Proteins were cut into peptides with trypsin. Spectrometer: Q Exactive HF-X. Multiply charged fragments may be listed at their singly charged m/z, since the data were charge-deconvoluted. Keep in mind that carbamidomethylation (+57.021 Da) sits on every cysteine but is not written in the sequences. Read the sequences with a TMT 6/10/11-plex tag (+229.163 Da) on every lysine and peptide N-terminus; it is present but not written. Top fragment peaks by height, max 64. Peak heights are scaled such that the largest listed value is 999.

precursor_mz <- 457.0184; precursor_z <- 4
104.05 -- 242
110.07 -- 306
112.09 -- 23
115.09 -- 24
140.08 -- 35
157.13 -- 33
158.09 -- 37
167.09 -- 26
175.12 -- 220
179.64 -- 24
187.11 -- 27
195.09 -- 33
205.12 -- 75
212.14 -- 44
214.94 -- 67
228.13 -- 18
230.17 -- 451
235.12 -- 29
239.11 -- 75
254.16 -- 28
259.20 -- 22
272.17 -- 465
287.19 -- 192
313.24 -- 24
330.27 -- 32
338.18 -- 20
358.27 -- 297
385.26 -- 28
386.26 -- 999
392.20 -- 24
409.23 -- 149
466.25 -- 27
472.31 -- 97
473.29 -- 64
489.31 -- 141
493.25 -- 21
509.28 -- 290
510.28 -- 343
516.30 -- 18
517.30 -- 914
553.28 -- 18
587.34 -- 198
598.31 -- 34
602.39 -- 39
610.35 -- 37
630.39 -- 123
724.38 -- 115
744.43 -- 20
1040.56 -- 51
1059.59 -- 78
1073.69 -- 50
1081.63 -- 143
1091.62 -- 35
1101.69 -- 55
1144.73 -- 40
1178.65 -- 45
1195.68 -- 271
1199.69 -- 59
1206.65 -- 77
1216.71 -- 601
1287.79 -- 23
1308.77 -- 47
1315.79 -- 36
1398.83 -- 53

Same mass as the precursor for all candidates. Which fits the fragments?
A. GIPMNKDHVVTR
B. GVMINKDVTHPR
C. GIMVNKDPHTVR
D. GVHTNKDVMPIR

Result: B, GVMINKDVTHPR. b and y ions matched in the spectrum: 3 for A, 17 for B, 9 for C and 5 for D.

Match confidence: high, 99%
Assigned peaks: 104.05: imm(M); 110.07: imm(H); 112.09: imm(R-NH3); 158.09: y1-NH3; 175.12: y1; 205.12: y3++; 228.13: IN internal; 230.17: intact tag; 235.12: HP internal; 239.11: TH internal; 254.16: y2-H2O; 259.20: a1; 272.17: y2; 287.19: b1; 338.18: VTH internal; 358.27: a2; 386.26: b2; 392.20: y3-NH3; 409.23: y3; 472.31: NK internal; 473.29: KD internal; 489.31: a3; 493.25: y4-NH3; 510.28: y4; 517.30: b3; 587.34: NKD internal; 602.39: a4; 630.39: b4; 724.38: y6; 744.43: b5; 1073.69: a6; 1081.63: y7; 1101.69: b6; 1178.65: y8-NH3; 1195.68: y8; 1199.69: b7-NH3; 1216.71: b7; 1287.79: a8; 1308.77: y9; 1315.79: b8; 1398.83: b9-H2O